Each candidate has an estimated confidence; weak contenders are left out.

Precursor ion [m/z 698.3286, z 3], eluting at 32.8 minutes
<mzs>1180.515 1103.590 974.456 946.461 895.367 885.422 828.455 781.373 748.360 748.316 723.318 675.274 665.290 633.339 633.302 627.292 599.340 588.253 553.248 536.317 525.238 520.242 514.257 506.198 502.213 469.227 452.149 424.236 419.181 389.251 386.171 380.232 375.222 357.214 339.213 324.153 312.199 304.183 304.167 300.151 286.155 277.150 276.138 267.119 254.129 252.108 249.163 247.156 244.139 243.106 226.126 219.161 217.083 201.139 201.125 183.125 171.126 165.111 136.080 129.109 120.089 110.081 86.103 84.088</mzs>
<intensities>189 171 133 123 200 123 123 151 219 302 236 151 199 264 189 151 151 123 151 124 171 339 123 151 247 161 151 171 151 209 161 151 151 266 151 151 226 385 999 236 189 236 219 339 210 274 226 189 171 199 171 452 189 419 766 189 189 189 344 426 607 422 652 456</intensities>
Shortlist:
1. FVGLVIDEDNQDDLTDER (0.90)
Share of listed intensity explained: 16%
Backbone bonds with an ion: 6 of 17
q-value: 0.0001
Residues the ladder does not order: F1-G3, L4-D7, E8-D9, N10-D12, D13-L14, D16-R18
Labelled peaks:
- y4-NH3²⁺, 252.108
- b3-H2O, 286.155
- b3, 304.167
- y3, 419.181
- y4, 520.242
- y9²⁺, 553.248
- y11²⁺, 675.274
- y6, 748.360

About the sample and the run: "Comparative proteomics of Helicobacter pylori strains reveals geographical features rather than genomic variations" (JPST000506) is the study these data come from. Experimental condition: organism: Helicobacter pylori. Proteins were proteolysed with trypsin.